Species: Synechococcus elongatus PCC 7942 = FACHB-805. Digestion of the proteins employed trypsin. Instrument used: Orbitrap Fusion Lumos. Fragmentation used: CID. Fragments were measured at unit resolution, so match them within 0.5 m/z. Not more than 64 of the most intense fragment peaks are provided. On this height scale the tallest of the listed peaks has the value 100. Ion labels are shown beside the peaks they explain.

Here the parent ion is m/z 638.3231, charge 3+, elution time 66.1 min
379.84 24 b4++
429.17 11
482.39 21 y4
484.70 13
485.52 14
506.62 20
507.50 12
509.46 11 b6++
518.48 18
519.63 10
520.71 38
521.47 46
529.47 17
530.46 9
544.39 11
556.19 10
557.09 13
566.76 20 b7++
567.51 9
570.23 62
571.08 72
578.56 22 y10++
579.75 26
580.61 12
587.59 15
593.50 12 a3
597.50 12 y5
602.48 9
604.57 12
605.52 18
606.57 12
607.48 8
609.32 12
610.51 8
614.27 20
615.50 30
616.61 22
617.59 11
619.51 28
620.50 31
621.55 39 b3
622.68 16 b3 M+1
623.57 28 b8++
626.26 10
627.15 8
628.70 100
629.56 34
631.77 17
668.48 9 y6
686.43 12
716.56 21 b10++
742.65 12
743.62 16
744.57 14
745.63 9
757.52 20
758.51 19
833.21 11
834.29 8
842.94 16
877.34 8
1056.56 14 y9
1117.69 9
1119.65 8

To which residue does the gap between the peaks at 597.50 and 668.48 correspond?
The two peaks differ by 70.98; this matches alanine (A), residue mass 71.04.

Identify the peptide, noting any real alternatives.
(tmt)-DYIHVC(cam)DLADAHVR (prob. 0.99)